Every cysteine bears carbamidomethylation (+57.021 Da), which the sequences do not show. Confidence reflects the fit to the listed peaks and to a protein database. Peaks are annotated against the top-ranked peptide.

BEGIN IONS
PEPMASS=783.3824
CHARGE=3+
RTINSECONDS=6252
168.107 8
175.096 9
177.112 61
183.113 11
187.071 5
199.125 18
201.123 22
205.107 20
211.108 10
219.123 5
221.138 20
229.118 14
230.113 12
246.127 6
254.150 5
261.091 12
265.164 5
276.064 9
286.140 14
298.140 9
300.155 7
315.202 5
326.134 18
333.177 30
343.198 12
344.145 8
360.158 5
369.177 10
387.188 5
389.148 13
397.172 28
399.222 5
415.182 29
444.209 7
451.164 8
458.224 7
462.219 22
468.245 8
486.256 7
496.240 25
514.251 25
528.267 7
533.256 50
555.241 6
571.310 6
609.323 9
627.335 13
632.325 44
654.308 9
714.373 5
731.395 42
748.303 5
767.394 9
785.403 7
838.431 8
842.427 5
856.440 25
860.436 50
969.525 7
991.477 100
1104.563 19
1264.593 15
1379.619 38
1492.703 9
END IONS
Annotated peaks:
- y3 +GEK, 333.177
- y4 +E, 462.219
- y5 +A, 533.256
- y6 +V, 632.325
- y7 +V, 731.395
- y8 +E, 860.436
- y9 +M, 991.477
- y9(2+), 496.240
- y10 +I, 1104.563
- y11 +C, 1264.593
- y12 +D, 1379.619
- y13 +I, 1492.703
- b2 +EV, 229.118
- b3 +D, 344.145
- b4 +A, 415.182
- b5 +V, 514.251
- b6 +I, 627.335
- b7 +S, 714.373
- b8 +A, 785.403
- b9 +A, 856.440
- b10 +I, 969.525
- y4-H2O, 444.209
- y8-H2O, 842.427
- b2-H2O, 211.108
- b3-H2O, 326.134
- b4-H2O, 397.172
- b6-H2O, 609.323
- b8-H2O, 767.394
- b9-H2O, 838.431
- a2, 201.123
- a4, 387.188
- a5, 486.256
- int(DA), 187.071
- int(SAA), 230.113
- int(ME), 261.091
- int(DC), 276.064
- int(VDA), 286.140
- int(AID), 300.155
- int(ISAA), 343.198
- int(MEV), 360.158
- int(IDC), 389.148
- int(DAVI), 399.222
Rank 1: EVDAVISAAIDCIMEVVAEGEK [0.99]
Modifications: only the fixed ones
Theoretical neutral mass: 2347.1287 Da
Explained intensity: 76%
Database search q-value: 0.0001
Protein: DNA-binding protein HU (hup, P73418)
Protein positions: 26-47
Measured neutral mass: 2347.125 Da
Order not shown by the fragments: E1-V2, G20-K22

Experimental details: The biological material was derived from Synechocystis sp. PCC 6803 substr. GT-I. Sample details: strain: PCC 6803 substrain GT-I; material: cells; medium: BG-11; setting: turbidostat photobioreactor, artificial day-night light regime, 7% CO2. The proteins underwent trypsin digestion. Peptides were fragmented with HCD and the spectra were recorded on Q Exactive HF.